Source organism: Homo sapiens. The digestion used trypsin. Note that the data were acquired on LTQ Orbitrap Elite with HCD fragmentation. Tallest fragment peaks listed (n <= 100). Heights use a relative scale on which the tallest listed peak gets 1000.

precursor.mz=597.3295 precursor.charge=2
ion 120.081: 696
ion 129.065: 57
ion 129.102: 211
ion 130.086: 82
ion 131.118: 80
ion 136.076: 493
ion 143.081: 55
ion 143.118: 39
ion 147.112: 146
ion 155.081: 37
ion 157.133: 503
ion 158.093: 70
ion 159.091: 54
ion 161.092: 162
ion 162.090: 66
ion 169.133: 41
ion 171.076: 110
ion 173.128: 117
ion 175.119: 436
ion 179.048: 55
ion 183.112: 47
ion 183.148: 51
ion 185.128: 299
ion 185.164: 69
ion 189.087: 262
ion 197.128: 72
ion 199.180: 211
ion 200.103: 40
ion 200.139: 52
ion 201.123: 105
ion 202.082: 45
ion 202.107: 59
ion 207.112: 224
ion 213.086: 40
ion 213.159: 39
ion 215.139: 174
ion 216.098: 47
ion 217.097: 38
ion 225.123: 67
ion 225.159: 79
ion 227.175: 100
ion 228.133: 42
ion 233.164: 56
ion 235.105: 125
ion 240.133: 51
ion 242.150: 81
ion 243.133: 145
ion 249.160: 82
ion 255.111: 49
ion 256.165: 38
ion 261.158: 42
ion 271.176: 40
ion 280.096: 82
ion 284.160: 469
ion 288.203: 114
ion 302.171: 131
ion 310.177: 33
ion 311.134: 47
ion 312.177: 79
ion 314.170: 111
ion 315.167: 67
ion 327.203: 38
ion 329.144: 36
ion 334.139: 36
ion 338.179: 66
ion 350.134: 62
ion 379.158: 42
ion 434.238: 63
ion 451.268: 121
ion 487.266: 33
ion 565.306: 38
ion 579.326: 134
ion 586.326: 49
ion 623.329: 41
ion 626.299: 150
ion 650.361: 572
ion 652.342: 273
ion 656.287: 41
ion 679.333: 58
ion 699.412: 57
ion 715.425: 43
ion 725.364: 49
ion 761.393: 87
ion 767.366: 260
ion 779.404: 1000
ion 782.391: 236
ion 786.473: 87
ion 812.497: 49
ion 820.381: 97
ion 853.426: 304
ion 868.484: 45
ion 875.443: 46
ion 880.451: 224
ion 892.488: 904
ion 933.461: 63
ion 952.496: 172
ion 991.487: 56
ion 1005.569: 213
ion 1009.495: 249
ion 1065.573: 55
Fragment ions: y1 +R = 175.119; y2 +L = 288.203; y3 +Y = 451.268; y4 +Q = 579.326; y5 +A = 650.361; y6 +E = 779.404; y7 +I = 892.488; y8 +I = 1005.569; b2 +TS = 189.087; b3 +I = 302.171; y1-NH3 = 158.093; y2-NH3 = 271.176; y3-NH3 = 434.238; y6-H2O = 761.393; b2-H2O = 171.076; b3-H2O = 284.160; a2 = 161.092; internal EAQ-H2O = 311.134; internal EAQ = 329.144; imm. Y = 136.076
Call: TSIIEAQYLR, almost certain, 99%
Mods: none
Formula: C53H88N14O17
Monoisotopic mass: 1192.6452 Da
Precursor mass error: -0.6 ppm
Share of listed intensity explained: 40%
Cleavages seen: 8 of 9
Protein: Protein RRP5 homolog (PDCD11, Q14690)
Species: Homo sapiens
Looks chimeric with: ALELDSNLYR, 2+, precursor 597.31. Ions: b2 = 185.128; b3 = 314.170; y2 = 338.179; y4 = 565.306; y5 = 652.342; y6 = 767.366; y7 = 880.451; y8 = 1009.495